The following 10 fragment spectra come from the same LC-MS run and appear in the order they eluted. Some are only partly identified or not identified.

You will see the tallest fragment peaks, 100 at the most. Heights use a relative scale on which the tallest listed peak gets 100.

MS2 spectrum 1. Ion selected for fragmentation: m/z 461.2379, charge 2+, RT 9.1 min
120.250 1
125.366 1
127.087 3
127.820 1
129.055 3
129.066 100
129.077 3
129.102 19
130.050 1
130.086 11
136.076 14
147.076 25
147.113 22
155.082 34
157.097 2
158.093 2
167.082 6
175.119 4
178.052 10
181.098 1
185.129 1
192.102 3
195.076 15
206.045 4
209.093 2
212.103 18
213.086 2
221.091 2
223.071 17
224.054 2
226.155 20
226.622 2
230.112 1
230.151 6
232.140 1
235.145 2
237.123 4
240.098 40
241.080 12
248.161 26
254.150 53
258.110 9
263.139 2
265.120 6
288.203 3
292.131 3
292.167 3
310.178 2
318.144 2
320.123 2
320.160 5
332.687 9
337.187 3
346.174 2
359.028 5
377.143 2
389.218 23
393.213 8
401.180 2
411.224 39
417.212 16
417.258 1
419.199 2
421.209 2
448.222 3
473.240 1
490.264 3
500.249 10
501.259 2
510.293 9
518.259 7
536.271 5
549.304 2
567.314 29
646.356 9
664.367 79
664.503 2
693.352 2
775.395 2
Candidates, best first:
  EQPGVYTK (very strong, 98%)
Modified residues: none
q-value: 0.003
Neutral mass: 920.461 Da
Fragment annotation: {"147.11": "y1", "248.16": "y2", "411.22": "y3", "510.29": "y4", "567.31": "y5", "664.37": "y6", "332.69": "y6(2+)", "258.11": "b2", "129.10": "y1-18", "130.09": "y1-17", "230.15": "y2-18", "393.21": "y3-18", "549.30": "y5-18", "646.36": "y6-18", "775.40": "y7-17", "240.10": "b2-18", "241.08": "b2-17", "230.11": "a2", "127.09": "PG-28 internal", "155.08": "PG internal", "157.10": "GV internal", "235.15": "VY-28 internal", "237.12": "YT-28 internal", "254.15": "PGV internal", "263.14": "VY internal", "265.12": "YT internal", "320.16": "GVY internal", "417.21": "PGVY internal", "421.21": "GVYT internal", "518.26": "PGVYT internal", "136.08": "imm(Y)"}

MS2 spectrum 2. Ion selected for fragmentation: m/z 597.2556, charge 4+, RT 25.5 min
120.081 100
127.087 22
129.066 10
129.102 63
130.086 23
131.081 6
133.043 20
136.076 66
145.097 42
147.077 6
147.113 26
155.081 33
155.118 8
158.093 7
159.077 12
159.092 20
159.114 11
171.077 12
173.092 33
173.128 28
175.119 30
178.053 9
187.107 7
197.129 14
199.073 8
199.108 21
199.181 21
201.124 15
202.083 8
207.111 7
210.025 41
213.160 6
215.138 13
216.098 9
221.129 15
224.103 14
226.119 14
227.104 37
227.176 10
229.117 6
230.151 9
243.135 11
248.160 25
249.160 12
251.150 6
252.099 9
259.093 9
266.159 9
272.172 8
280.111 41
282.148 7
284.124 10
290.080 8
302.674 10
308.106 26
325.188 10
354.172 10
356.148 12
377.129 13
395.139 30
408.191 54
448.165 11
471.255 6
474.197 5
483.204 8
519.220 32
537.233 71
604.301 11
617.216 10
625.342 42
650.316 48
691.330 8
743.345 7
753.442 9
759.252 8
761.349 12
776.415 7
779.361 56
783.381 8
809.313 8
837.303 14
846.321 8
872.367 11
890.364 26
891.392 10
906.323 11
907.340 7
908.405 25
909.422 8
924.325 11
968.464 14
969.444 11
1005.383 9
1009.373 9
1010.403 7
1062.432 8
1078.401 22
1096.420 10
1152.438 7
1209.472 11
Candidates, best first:
  ATFGC(cam)HDGYSLDGPEEIEC(cam)TK (very strong, 99%)
Modified residues: carbamidomethylation on C5 and carbamidomethylation on C19
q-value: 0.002
Neutral mass: 2384.993 Da
Fragment annotation: {"147.11": "y1", "248.16": "y2", "408.19": "y3", "537.23": "y4", "650.32": "y5", "779.36": "y6", "908.41": "y7", "173.09": "b2", "846.32": "b8", "1009.37": "b9", "1096.42": "b10", "129.10": "y1-18", "130.09": "y1-17", "230.15": "y2-18", "519.22": "y4-18", "761.35": "y6-18", "155.08": "b2-18", "1078.40": "b10-18", "145.10": "a2", "173.13": "SL-28 internal", "199.11": "PE-28 internal", "201.12": "SL internal", "215.14": "EI-28 internal", "227.10": "PE internal", "229.12": "LD internal", "243.14": "EI internal", "259.09": "EE internal", "284.12": "GPE internal", "290.08": "EC(cam) internal", "120.08": "imm(F)", "133.04": "imm(C(cam))", "136.08": "imm(Y)"}

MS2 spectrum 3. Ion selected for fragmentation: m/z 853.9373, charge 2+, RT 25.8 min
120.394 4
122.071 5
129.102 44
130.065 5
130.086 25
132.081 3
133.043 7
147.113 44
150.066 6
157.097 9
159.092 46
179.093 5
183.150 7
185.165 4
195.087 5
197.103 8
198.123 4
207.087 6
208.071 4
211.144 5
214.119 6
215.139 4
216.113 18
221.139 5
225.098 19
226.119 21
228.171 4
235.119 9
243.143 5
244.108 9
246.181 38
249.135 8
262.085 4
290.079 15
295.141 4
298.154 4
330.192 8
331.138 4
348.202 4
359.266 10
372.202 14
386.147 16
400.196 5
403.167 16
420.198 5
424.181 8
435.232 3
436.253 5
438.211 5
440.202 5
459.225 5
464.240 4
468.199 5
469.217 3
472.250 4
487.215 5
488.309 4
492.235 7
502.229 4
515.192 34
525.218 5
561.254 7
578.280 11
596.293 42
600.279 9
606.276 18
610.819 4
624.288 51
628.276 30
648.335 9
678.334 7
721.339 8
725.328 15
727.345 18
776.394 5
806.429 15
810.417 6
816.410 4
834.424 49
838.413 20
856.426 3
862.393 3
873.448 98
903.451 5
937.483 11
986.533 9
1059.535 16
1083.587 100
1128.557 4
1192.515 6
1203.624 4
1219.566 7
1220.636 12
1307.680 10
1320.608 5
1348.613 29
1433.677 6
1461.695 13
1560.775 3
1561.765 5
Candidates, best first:
  GVGWSHPLPQC(cam)EIVK (very strong, 99%)
Modified residues: carbamidomethylation on C11
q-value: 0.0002
Neutral mass: 1705.860 Da
Fragment annotation: {"147.11": "y1", "246.18": "y2", "359.27": "y3", "488.31": "y4", "648.34": "y5", "776.39": "y6", "873.45": "y7", "986.53": "y8", "1083.59": "y9", "1220.64": "y10", "610.82": "y10(2+)", "1307.68": "y11", "157.10": "b2", "214.12": "b3", "400.20": "b4", "624.29": "b6", "721.34": "b7", "834.42": "b8", "1059.54": "b10", "1219.57": "b11", "1348.61": "b12", "1461.70": "b13", "1560.78": "b14", "130.09": "y1-17", "228.17": "y2-18", "856.43": "y7-17", "1203.62": "y10-17", "469.22": "b5-18", "606.28": "b6-18", "816.41": "b8-18", "129.10": "a2", "372.20": "a4", "596.29": "a6", "806.43": "a8", "1320.61": "a12", "183.15": "PL-28 internal", "197.10": "SH-28 internal", "198.12": "PQ-28 internal", "207.09": "SH-18 internal", "211.14": "PL internal", "216.11": "GW-28 internal", "225.10": "SH internal", "226.12": "PQ internal", "235.12": "HP internal", "244.11": "GW internal", "262.09": "C(cam)E-28 internal", "290.08": "C(cam)E internal", "331.14": "GWS internal", "348.20": "HPL internal", "386.15": "PQC(cam) internal", "403.17": "C(cam)EI internal", "435.23": "SHPL internal", "436.25": "PLPQ internal", "468.20": "GWSH internal", "502.23": "C(cam)EIV internal", "515.19": "PQC(cam)E internal", "628.28": "PQC(cam)EI internal", "725.33": "PLPQC(cam)E internal", "727.35": "PQC(cam)EIV internal", "133.04": "imm(C(cam))", "159.09": "imm(W)", "1561.77": "b14 isotope"}

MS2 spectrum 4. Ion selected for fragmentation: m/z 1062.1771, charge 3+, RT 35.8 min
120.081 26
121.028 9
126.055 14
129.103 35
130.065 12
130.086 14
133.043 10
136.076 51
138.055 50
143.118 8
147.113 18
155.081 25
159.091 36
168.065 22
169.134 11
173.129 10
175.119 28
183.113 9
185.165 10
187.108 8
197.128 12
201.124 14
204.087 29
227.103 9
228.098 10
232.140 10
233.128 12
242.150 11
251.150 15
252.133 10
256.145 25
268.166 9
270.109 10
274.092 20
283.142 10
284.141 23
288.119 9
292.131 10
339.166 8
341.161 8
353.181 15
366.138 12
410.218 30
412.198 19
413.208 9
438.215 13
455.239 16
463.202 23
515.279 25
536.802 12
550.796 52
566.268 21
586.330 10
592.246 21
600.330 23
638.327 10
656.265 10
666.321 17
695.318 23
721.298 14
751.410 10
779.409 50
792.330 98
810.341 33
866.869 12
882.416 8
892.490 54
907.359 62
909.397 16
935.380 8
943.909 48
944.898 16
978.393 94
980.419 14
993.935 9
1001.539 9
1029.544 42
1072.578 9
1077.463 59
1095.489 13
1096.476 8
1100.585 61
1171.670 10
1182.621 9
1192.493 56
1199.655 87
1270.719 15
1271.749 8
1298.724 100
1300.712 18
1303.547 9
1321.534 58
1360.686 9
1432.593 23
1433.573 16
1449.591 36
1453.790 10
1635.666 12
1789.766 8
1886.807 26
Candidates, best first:
  GTELQHLLHAVVPGPWQEDVADAEEC(cam)AGR (very strong, 99%)
Modified residues: carbamidomethylation on C26
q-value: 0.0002
Neutral mass: 3183.509 Da
Fragment annotation: {"175.12": "y1", "232.14": "y2", "592.25": "y5", "721.30": "y6", "792.33": "y7", "907.36": "y8", "978.39": "y9", "1077.46": "y10", "1192.49": "y11", "1321.53": "y12", "1449.59": "y13", "1635.67": "y14", "866.87": "y15(2+)", "1886.81": "y17", "943.91": "y17(2+)", "288.12": "b3", "666.32": "b6", "779.41": "b7", "892.49": "b8", "1029.54": "b9", "515.28": "b9(2+)", "1100.59": "b10", "550.80": "b10(2+)", "1199.66": "b11", "600.33": "b11(2+)", "1298.72": "b12", "935.38": "y17-17(2+)", "270.11": "b3-18", "1182.62": "b11-17", "638.33": "a6", "751.41": "a7", "1270.72": "a12", "155.08": "PG internal", "169.13": "VP-28 internal", "197.13": "VP internal", "242.15": "LQ internal", "251.15": "HL internal", "252.13": "PGP internal", "256.15": "PW-28 internal", "284.14": "PW internal", "341.16": "GPW internal", "412.20": "PWQ internal", "438.22": "PGPW internal", "656.27": "PWQED internal", "695.32": "PGPWQE internal", "133.04": "imm(C(cam))", "159.09": "imm(W)"}

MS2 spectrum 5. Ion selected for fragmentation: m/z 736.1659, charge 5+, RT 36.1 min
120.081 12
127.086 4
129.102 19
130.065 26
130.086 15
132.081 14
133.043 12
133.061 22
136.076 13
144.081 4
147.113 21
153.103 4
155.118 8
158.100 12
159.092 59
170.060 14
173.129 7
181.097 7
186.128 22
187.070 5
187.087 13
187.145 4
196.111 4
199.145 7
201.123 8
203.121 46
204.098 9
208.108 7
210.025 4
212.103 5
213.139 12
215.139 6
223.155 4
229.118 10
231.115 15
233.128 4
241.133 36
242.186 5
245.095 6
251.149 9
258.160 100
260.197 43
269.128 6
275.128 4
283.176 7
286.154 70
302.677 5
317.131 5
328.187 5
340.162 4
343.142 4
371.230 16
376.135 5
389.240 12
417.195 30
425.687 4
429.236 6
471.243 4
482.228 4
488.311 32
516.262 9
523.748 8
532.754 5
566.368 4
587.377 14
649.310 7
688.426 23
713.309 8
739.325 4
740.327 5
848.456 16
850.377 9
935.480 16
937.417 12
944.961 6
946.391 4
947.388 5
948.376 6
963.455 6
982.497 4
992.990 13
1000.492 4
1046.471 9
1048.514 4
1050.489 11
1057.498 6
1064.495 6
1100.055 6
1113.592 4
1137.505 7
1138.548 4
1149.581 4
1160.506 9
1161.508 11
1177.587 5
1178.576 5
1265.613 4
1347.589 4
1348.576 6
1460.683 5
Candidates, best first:
  WVMVPM(ox)MSLHHLTIPYFRDEELSC(cam)TVVELK (weak, 45%)
  WVMVPMM(ox)SLHHLTIPYFRDEELSC(cam)TVVELK (weak, 45%)
Localization is not certain.
Neutral mass: 3675.793 Da
Fragment annotation for the first candidate: {"147.11": "y1", "260.20": "y2", "389.24": "y3", "488.31": "y4", "587.38": "y5", "688.43": "y6", "848.46": "y7", "935.48": "y8", "992.99": "y16(2+)", "1100.06": "y18(2+)", "286.15": "b2", "417.20": "b3", "516.26": "b4", "1177.59": "b29(3+)", "129.10": "y1-18", "130.09": "y1-17", "242.19": "y2-18", "371.23": "y3-18", "1460.68": "b12-18", "258.16": "a2", "173.13": "SL-28 internal", "187.15": "LT-28 internal", "199.15": "VV internal", "201.12": "SL internal", "203.12": "VM-28 internal", "215.14": "LT internal", "223.16": "LH-28 internal", "229.12": "VE internal", "231.12": "VM internal", "245.10": "PM(ox) internal", "251.15": "LH internal", "328.19": "VVE internal", "376.14": "PM(ox)M internal", "429.24": "TVVE internal", "713.31": "PM(ox)MSLH internal", "120.08": "imm(F)", "133.04": "imm(C(cam))", "136.08": "imm(Y)", "159.09": "imm(W)"}

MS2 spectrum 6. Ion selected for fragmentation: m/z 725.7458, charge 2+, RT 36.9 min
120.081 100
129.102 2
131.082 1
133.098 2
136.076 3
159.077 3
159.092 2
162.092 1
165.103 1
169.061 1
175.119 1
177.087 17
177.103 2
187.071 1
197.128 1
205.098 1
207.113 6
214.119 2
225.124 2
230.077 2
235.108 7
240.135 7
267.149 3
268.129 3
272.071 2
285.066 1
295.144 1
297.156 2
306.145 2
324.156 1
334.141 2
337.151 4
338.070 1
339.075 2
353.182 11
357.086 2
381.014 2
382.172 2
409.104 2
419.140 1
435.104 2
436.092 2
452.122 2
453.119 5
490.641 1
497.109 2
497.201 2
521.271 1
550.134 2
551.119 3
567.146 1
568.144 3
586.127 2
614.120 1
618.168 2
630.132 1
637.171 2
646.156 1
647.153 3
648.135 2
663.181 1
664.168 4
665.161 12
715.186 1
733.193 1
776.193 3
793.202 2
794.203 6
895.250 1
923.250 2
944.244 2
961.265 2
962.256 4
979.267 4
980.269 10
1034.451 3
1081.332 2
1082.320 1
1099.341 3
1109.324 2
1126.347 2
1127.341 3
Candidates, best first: unidentified
Neutral mass: 1449.477 Da

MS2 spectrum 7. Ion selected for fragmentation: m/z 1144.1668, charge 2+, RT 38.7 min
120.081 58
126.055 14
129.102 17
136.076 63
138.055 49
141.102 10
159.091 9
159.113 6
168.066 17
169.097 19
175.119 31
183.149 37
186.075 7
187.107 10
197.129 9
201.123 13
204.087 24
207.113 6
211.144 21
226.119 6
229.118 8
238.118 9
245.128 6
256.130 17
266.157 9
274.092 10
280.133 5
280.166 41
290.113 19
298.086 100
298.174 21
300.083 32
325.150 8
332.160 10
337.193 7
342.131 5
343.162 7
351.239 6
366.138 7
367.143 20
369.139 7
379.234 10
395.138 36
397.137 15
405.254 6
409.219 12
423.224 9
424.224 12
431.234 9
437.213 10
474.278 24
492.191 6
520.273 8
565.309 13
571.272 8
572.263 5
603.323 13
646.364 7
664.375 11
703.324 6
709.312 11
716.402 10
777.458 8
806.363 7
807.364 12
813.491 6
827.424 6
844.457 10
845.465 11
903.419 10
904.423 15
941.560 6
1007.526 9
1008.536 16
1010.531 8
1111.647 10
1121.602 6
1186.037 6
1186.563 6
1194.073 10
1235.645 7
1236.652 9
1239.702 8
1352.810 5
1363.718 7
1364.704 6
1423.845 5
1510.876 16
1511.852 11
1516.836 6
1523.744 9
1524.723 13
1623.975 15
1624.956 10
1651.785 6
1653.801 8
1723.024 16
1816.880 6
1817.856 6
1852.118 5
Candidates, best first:
  LDAHKVLSALQAVQGLLVAQGR (strong, 90%)
Modified residues: none
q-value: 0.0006
Neutral mass: 2286.319 Da
Fragment annotation: {"175.12": "y1", "431.23": "y4", "813.49": "y8", "941.56": "y9", "1111.65": "y11", "1239.70": "y12", "1352.81": "y13", "1423.85": "y14", "1510.88": "y15", "1623.98": "y16", "1723.02": "y17", "229.12": "b2", "437.21": "b4", "565.31": "b5", "664.38": "b6", "777.46": "b7", "646.36": "b6-18", "201.12": "a2", "409.22": "a4"}

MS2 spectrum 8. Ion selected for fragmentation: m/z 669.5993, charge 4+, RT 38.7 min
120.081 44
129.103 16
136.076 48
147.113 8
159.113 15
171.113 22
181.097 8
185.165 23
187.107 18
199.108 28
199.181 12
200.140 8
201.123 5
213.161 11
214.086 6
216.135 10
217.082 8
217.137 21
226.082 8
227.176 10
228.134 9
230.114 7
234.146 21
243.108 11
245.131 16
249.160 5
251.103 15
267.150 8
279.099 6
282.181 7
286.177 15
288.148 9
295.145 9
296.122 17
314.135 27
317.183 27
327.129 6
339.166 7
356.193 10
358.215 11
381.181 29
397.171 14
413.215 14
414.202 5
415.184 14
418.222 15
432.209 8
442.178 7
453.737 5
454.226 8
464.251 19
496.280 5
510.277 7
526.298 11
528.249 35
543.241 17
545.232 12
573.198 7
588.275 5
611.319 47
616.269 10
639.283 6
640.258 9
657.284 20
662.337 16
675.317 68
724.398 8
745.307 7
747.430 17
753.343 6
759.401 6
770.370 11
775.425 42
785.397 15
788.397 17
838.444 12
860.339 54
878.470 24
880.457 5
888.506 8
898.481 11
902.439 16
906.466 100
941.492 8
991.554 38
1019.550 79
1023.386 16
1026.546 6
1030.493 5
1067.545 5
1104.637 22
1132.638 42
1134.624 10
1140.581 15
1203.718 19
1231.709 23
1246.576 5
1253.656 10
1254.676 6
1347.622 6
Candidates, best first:
  FNRPFLMIIVPTDTQNIFFM(ox)SK (very strong, 99%)
Modified residues: oxidation on M20
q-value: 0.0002
Neutral mass: 2674.368 Da
Fragment annotation: {"147.11": "y1", "234.15": "y2", "381.18": "y3", "528.25": "y4", "675.32": "y5", "788.40": "y6", "902.44": "y7", "1030.49": "y8", "1246.58": "y10", "1347.62": "y11", "418.22": "b3", "662.34": "b5", "775.43": "b6", "906.47": "b7", "453.74": "b7(2+)", "1019.55": "b8", "510.28": "b8(2+)", "1132.64": "b9", "1231.71": "b10", "129.10": "y1-18", "216.14": "y2-18", "317.18": "y3-64", "464.25": "y4-64", "611.32": "y5-64", "724.40": "y6-64", "838.44": "y7-64", "1067.55": "y9-64", "878.47": "b15-18(2+)", "747.43": "a6", "991.55": "a8", "1104.64": "a9", "296.12": "PTD-18 internal", "314.14": "PTD internal", "356.19": "QNI internal", "358.22": "PFL internal", "415.18": "PTDT internal", "442.18": "FFM(ox) internal", "543.24": "PTDTQ internal", "657.28": "PTDTQN internal", "120.08": "imm(F)"}
Likely also present: RMPC(cam)AEDYLSVVLNQLC(cam)VLHEK/4 at m/z 669.33, with b2 288.15, y3 413.22, y4 526.30, b4 545.23, b5 616.27, b6 745.31, y6 785.40, b7 860.34, y7 898.48, y8 1026.55, y9 1140.58

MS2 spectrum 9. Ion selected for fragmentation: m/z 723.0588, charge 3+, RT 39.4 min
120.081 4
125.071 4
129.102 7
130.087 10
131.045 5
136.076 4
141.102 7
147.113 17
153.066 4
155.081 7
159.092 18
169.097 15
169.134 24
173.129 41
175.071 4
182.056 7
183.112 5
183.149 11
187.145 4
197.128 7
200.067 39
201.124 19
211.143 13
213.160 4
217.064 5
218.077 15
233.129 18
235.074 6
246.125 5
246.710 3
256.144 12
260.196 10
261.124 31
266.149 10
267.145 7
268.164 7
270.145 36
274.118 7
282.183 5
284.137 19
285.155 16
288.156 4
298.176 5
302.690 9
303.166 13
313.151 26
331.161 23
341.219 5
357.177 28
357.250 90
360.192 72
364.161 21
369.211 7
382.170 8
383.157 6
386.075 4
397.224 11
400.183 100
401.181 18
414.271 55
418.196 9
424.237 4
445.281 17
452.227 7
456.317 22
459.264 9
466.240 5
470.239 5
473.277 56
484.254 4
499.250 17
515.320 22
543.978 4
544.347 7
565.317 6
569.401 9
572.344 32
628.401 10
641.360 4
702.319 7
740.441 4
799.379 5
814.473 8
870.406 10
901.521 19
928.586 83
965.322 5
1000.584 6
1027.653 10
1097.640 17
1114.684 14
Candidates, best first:
  SLPAPWLSM(ox)APVSWITPGLK (very strong, 98%)
Modified residues: oxidation on M9
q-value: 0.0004
Neutral mass: 2166.155 Da
Fragment annotation: {"147.11": "y1", "260.20": "y2", "414.27": "y4", "515.32": "y5", "628.40": "y6", "814.47": "y7", "901.52": "y8", "1000.58": "y9", "1097.64": "y10", "201.12": "b2", "298.18": "b3", "369.21": "b4", "129.10": "y1-18", "130.09": "y1-17", "183.11": "b2-18", "173.13": "a2", "341.22": "a4", "159.09": "imm(W)"}

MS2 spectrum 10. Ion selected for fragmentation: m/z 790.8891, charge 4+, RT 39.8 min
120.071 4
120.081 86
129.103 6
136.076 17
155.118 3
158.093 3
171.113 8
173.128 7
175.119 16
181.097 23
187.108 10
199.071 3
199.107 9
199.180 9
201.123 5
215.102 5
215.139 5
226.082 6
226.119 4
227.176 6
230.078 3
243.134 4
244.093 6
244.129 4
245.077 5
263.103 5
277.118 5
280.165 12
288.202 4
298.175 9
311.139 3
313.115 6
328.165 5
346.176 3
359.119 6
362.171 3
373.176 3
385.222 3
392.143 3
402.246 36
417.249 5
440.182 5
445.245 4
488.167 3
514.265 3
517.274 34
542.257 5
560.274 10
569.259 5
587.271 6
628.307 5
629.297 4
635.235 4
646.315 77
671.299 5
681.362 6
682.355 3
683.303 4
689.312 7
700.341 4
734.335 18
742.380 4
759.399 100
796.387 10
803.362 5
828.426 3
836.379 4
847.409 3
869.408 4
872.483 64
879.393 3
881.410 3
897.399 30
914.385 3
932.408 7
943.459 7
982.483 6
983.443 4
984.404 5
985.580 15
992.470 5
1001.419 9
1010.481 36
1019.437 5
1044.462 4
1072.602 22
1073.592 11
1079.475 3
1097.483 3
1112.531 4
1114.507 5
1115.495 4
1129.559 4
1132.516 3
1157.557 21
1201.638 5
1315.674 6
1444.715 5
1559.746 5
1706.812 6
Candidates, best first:
  DVDKEFYLFPTVFDENESLLLEDNIR (very strong, 99%)
Modified residues: none
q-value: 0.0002
Neutral mass: 3159.527 Da
Fragment annotation: {"175.12": "y1", "288.20": "y2", "402.25": "y3", "517.27": "y4", "646.32": "y5", "759.40": "y6", "872.48": "y7", "985.58": "y8", "1072.60": "y9", "1201.64": "y10", "1315.67": "y11", "1444.72": "y12", "1559.75": "y13", "1706.81": "y14", "215.10": "b2", "587.27": "b5", "734.34": "b6", "897.40": "b7", "1010.48": "b8", "1157.56": "b9", "158.09": "y1-17", "385.22": "y3-17", "628.31": "y5-18", "629.30": "y5-17", "742.38": "y6-17", "569.26": "b5-18", "879.39": "b7-18", "992.47": "b8-18", "1079.48": "b18-18(2+)", "187.11": "a2", "869.41": "a7", "982.48": "a8", "1129.56": "a9", "171.11": "PT-28 internal", "173.13": "TV-28 internal", "181.10": "PT-18 internal", "199.11": "PT internal", "199.18": "LL-28 internal", "201.12": "TV internal", "215.14": "LE-28 internal", "226.08": "EN-18 internal", "227.18": "LL internal", "230.08": "DN internal", "243.13": "LE internal", "244.09": "EN internal", "244.13": "DK internal", "245.08": "DE internal", "263.10": "FD internal", "277.12": "EF internal", "280.17": "PTV-18 internal", "298.18": "PTV internal", "311.14": "FY internal", "328.17": "FPT-18 internal", "346.18": "FPT internal", "359.12": "DEN internal", "362.17": "VFD internal", "392.14": "FDE internal", "440.18": "EFY internal", "445.25": "FPTV internal", "560.27": "PTVFD internal", "689.31": "PTVFDE internal", "120.08": "imm(F)", "136.08": "imm(Y)"}

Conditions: Sample from Homo sapiens. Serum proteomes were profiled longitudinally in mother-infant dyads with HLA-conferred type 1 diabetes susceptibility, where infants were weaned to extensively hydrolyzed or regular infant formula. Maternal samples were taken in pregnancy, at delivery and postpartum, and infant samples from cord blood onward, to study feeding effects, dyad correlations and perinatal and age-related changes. The sample: material: serum; clinical group: HLA-conferred type 1 diabetes risk; time: time of delivery. Proteolysis was carried out with trypsin. Setup: Q Exactive HF, HCD.